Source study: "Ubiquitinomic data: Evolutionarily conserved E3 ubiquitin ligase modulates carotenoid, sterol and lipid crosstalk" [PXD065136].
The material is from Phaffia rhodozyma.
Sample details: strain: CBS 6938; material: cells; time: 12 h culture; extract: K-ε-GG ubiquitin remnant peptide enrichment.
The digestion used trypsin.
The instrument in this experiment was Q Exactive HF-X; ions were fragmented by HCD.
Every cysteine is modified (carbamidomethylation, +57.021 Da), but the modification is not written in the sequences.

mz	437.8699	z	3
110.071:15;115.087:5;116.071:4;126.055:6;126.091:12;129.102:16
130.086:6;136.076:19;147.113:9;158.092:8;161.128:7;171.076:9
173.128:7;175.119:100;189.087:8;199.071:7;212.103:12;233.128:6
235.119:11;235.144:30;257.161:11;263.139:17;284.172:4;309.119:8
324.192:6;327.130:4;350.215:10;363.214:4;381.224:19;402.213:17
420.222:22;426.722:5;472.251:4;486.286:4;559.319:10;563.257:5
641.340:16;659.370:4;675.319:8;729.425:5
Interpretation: ESQDPNPYPHK - confident
Mods: none
Formula: C57H82N16O20
Precursor mass error: -1.0 ppm
Share of listed intensity explained: 27%
Bond coverage: 5 of 10
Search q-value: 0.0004
Protein's organism: Phaffia rhodozyma
Precursor neutral mass: 1310.588 Da
Order not fixed by the main ion series: E1-D4, P5-N6, P7-Y8
Annotation:
381.224 → y3
136.076 → imm. Y
641.340 → y5
129.102 → y1-H2O
110.071 → imm. H
147.113 → y1
189.087 → a2
199.071 → b2-H2O
130.086 → y1-NH3
426.722 → y7 2+
363.214 → y3-H2O
284.172 → y2
327.130 → b3-H2O